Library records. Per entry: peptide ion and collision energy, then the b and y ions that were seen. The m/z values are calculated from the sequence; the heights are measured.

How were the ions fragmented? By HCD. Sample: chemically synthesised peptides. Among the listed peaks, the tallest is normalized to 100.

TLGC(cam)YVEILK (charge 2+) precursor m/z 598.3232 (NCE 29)
147.1128 5 y1
215.1390 28 b2
260.1969 5 y2
272.1605 5 b3
373.2809 5 y3
432.1911 1 b4
462.7466 3 y7++
502.3235 7 y4
547.7994 3 y9++
601.3920 8 y5
694.3229 2 b6
764.4553 16 y6
924.4859 9 y7
981.5074 100 y8
1094.5914 2 y9

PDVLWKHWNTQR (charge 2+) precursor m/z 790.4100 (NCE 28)
175.1190 8 y1
213.0870 17 b2
303.1775 4 y2
312.1554 44 b3
404.2252 3 y3
425.2395 30 b4
485.2543 2 y7++
518.2681 12 y4
578.2939 11 y8++
611.3188 22 b5
634.8360 12 y9++
684.3702 73 y10++
703.3542 2 b11++
704.3475 36 y5
739.4138 12 b6
741.8837 13 y11++
841.4064 100 y6
876.4727 3 b7
969.5013 48 y7
1062.5520 6 b8
1155.5807 44 y8
1268.6647 12 y9
1405.7012 5 b11

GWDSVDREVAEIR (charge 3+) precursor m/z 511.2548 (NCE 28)
175.1190 1 y1
244.1080 14 b2
288.2030 7 y2
359.1350 2 b3
436.7511 3 y7++
488.2827 4 y4
494.2645 4 y8++
543.7988 5 y9++
587.3148 28 y10++
644.8282 100 y11++